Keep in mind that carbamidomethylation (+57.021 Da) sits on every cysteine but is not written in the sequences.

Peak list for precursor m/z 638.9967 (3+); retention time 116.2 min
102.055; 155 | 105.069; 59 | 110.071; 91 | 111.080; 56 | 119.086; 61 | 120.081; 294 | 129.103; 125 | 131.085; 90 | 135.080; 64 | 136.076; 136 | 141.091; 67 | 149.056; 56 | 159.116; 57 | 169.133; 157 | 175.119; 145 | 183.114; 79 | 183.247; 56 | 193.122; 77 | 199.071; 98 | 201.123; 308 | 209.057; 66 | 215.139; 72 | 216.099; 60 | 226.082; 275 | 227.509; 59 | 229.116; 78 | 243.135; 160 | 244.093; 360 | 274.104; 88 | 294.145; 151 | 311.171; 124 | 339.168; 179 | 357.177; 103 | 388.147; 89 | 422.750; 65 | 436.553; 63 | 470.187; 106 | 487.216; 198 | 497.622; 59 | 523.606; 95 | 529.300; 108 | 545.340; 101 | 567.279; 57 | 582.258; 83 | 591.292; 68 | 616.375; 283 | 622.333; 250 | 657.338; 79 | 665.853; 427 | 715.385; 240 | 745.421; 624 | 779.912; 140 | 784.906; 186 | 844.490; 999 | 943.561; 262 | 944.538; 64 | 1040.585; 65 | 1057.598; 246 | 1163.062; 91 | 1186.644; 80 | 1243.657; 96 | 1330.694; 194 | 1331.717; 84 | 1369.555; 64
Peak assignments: 175.119 (y1), 545.340 (y4), 616.375 (y5), 745.421 (y6), 844.490 (y7), 422.750 (y7++), 943.561 (y8), 1057.598 (y9), 529.300 (y9++), 1186.644 (y10), 1243.657 (y11), 622.333 (y11++), 1330.694 (y12), 665.853 (y12++), 715.385 (y13++), 779.912 (y14++), 244.093 (b2), 357.177 (b3), 1040.585 (y9-NH3), 657.338 (y12-NH3++), 226.082 (b2-H2O), 339.168 (b3-H2O), 567.279 (b5-H2O), 102.055 (a1), 216.099 (a2), 201.123 (int EV-CO), 215.139 (int LE-CO), 229.116 (int EV), 243.135 (int LE), 274.104 (int SGE), 388.147 (int SGEN)
Possible sequences:
1) ENLEVSGENVVEAD(me)LKR | 75%
2) ENLEVSGENVVEADLK(me)R | 10%
Precursor neutral mass: 1913.968 Da

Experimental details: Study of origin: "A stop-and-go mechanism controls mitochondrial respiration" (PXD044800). The sample was prepared from Saccharomyces cerevisiae. Conditions of this sample: material: mitochondria. The digest was prepared with trypsin. The spectra were recorded on Orbitrap Exploris 480.